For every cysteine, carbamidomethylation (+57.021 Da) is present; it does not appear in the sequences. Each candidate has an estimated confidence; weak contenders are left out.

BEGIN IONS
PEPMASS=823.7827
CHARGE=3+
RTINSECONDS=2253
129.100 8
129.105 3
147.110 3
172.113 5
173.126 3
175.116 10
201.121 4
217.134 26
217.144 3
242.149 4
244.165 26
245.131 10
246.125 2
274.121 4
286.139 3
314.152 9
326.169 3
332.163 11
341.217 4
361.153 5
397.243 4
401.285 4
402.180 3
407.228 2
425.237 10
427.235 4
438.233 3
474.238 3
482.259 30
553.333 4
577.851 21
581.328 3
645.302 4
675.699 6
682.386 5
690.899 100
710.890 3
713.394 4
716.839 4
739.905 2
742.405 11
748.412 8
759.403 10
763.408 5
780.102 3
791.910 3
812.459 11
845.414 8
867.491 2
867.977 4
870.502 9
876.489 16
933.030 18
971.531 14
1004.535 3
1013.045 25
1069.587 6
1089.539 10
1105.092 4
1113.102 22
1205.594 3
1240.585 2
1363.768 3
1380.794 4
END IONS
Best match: MISLCLQKDPEKRPTAAELLR
ID confidence: confident, 99%
Alternatives: none in contention
PTMs: only the fixed ones | Monoisotopic mass: 2468.3243 Da | Explained intensity: 68% | Measured neutral mass: 2468.326 Da | Order not shown by the fragments: P10-E11, K12-R13, P14-E18
Labelled peaks: y1+ (175.12) | y3+ (401.29) | y8+ (870.50) | y10++ (577.85) | y12+ (1380.79) | y12++ (690.90) | y13++ (748.41) | y14++ (812.46) | y15++ (876.49) | y16++ (933.03) | y17++ (1013.05) | y18++ (1069.59) | y18+++ (713.39) | y19++ (1113.10) | y19+++ (742.41) | y20+++ (780.10) | b2+ (245.13) | b3+ (332.16) | b9+ (1089.54) | y12-NH3+ (1363.77) | y12-NH3++ (682.39) | y13-NH3++ (739.91) | y15-H2O++ (867.49) | y15-NH3++ (867.98) | y17-NH3++ (1004.54) | b3-H2O+ (314.15) | b4-H2O+ (427.24) | b13-NH3++ (791.91) | a2+ (217.13) | internal IS (201.12) | internal LQ (242.15) | internal LC-CO (246.13) | internal LC (274.12) | internal SLC (361.15) | internal CLQ (402.18) | internal ISLC (474.24)

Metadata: Origin (species): Homo sapiens. The sample: clinical group: histologically normal; time: fetal; material: testis; extract: basic reversed-phase peptide fractionation; method: basic reversed-phase fractionation, LTQ Orbitrap Elite; fraction: 14. Proteins were digested with trypsin. Fragmented using HCD.